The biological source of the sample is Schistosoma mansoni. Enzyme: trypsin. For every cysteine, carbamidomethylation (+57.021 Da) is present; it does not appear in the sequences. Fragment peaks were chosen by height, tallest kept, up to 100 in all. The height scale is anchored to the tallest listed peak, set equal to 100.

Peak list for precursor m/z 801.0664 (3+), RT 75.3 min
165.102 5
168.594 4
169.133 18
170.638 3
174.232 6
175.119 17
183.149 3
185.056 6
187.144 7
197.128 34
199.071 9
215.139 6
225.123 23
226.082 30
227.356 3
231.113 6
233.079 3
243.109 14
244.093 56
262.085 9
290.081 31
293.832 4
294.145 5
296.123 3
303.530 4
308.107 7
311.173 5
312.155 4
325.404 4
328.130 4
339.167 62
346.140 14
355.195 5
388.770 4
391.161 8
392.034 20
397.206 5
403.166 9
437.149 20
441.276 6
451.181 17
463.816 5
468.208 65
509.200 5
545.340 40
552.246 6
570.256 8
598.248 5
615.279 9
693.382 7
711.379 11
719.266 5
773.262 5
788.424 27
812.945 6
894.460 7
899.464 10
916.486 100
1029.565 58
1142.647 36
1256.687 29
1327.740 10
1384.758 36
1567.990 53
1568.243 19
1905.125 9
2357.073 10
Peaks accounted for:
y1 175.119
y4 545.340
y6 788.424
y7 916.486
y8 1029.565
y9 1142.647
y10 1256.687
y11 1327.740
y12 1384.758
b2 225.123
b3 339.167
b4 468.208
b5 615.279
y7-NH3 899.464
b4-NH3 451.181
b5-NH3 598.248
a2 197.128
a3 311.173
NE-H2O internal 226.082
GAN internal 243.109
NE internal 244.093
CE-CO internal 262.085
CE internal 290.081
FC internal 308.107
NEF internal 391.161
CEI internal 403.166
EFC internal 437.149
Proposed peptides: {"(pyro)-QLNEFCEIGANLIQQDKLER": "99%"}
Monoisotopic mass: 2400.1744 Da
Matched intensity: 71%
Cleavages seen: 13 of 19